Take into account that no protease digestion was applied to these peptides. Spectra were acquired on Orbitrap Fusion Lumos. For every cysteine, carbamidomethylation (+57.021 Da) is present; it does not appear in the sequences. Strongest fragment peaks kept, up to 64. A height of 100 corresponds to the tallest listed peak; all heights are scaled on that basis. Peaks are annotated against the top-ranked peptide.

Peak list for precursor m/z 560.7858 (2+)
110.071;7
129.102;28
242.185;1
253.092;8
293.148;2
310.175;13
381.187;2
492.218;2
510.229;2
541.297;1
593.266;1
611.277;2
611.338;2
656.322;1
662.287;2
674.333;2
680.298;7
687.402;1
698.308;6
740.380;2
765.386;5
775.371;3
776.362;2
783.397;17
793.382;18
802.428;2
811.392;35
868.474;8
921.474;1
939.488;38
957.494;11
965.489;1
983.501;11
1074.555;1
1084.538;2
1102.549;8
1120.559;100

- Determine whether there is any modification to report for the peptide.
  No, none to report.

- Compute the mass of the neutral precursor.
  A neutral mass of 1119.557 Da follows from (m/z − 1.00728) × 2.

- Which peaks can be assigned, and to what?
  110.071 immonium H
242.185 internal IK
253.092 b2
293.148 y2-NH3
310.175 y2
381.187 b3
492.218 b4-H2O
510.229 b4
593.266 b5-H2O
611.277 b5
611.338 y5
680.298 b6-H2O
698.308 b6
740.380 y6
783.397 a7
793.382 b7-H2O
811.392 b7
868.474 y7
921.474 b8-H2O
939.488 b8
965.489 y8-H2O
983.501 y8
1120.559 precursor

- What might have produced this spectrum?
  {"HDKETSIKY": "99%"}